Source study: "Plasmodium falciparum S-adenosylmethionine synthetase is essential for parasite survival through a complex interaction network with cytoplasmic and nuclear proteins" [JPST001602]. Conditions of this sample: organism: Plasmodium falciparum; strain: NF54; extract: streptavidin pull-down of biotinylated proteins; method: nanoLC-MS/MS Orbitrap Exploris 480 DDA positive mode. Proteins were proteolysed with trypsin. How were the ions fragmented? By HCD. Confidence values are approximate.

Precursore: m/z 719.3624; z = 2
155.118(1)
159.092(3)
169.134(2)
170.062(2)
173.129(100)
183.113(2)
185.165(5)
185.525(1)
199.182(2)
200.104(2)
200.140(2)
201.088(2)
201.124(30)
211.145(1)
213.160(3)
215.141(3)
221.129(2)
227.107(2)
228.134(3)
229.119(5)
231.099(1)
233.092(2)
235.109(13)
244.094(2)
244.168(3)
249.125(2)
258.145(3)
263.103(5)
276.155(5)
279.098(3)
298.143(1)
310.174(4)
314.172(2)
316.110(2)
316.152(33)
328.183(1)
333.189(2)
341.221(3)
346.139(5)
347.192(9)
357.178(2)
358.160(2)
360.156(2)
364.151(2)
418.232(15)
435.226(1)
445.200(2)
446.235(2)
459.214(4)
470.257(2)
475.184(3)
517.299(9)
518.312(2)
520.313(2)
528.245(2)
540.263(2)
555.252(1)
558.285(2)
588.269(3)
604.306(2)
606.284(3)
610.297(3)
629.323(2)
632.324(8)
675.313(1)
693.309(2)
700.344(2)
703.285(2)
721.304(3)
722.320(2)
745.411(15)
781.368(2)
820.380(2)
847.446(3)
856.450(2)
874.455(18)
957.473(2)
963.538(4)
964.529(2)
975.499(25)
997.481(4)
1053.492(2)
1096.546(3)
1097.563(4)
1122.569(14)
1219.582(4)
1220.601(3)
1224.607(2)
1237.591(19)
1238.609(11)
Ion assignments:
* 276.16 = y2
* 347.19 = y3
* 418.23 = y4
* 517.30 = y5
* 632.32 = y6
* 745.41 = y7
* 874.46 = y8
* 975.50 = y9
* 1122.57 = y10
* 1237.59 = y11
* 201.12 = b2
* 316.15 = b3
* 693.31 = b6
* 258.15 = y2-H2O
* 856.45 = y8-H2O
* 1219.58 = y11-H2O
* 610.30 = y11-H2O(2+)
* 183.11 = b2-H2O
* 298.14 = b3-H2O
* 173.13 = a2
* 201.09 = int. AE
* 221.13 = int. FT-CO
* 229.12 = int. LD
* 231.10 = int. TE
* 235.11 = int. DF-CO
* 249.13 = int. FT
* 263.10 = int. DF
* 346.14 = int. DFT-H2O
* 357.18 = int. DVAA
* 358.16 = int. ELD
* 364.15 = int. DFT
Suggested sequence: SLDFTELDVAAEK
Estimated confidence: almost certain
Elemental formula: C63H100N14O24
Precursor error: +4.7 ppm
Share of listed intensity explained: 71%
Bond coverage: 10 of 12